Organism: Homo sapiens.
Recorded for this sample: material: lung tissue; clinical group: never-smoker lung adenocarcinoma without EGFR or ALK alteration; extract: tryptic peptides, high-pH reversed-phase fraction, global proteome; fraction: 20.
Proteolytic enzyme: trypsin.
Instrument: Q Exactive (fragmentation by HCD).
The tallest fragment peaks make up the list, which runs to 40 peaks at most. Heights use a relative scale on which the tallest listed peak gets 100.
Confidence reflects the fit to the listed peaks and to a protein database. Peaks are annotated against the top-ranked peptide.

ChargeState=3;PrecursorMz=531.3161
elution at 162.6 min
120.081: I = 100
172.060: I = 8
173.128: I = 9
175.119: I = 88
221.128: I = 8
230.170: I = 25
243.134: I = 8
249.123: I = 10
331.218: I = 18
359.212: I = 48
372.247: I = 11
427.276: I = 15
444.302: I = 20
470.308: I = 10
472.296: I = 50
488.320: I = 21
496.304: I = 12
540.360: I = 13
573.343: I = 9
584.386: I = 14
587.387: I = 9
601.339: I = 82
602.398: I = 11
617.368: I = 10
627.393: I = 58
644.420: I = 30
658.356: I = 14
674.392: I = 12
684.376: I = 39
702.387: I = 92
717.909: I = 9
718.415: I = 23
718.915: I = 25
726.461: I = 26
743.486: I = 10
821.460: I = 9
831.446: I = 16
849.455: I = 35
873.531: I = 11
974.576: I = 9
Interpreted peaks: [(175.119, "y1 +R"), (331.218, "y2 +R"), (444.302, "y3 +L"), (644.420, "y5 +SL"), (743.486, "y6 +V"), (372.247, "y6^2+"), (496.304, "y8^2+ +TF"), (617.368, "y10^2+ +IE"), (359.212, "b1 +[+229.1629]-E"), (472.296, "b2 +I"), (601.339, "b3 +E"), (702.387, "b4 +T"), (849.455, "b5 +F"), (427.276, "y3-17"), (540.360, "y4-17"), (627.393, "y5-17"), (726.461, "y6-17"), (873.531, "y7-17"), (974.576, "y8-17"), (684.376, "b4-18"), (831.446, "b5-18"), (573.343, "a3"), (674.392, "a4"), (821.460, "a5"), (221.128, "internal TF-28"), (243.134, "internal IE"), (249.123, "internal TF"), (470.308, "internal SLLR"), (120.081, "immonium F"), (230.170, "intact tag")]
Possible identities:
1. [+229.1629]-EIETFVSLLRR (prob. 99%)
Modifications: a TMT 6/10/11-plex tag on the N-terminus | Calculated monoisotopic mass: 1590.9296 Da | Backbone bonds with an ion: 9 of 10 | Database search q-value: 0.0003 | Protein match: Inositol 1,4,5-trisphosphate-gated calcium channel ITPR2 (ITPR2, Q14571) | Location: 614-624 | Observed mass: 1590.926 Da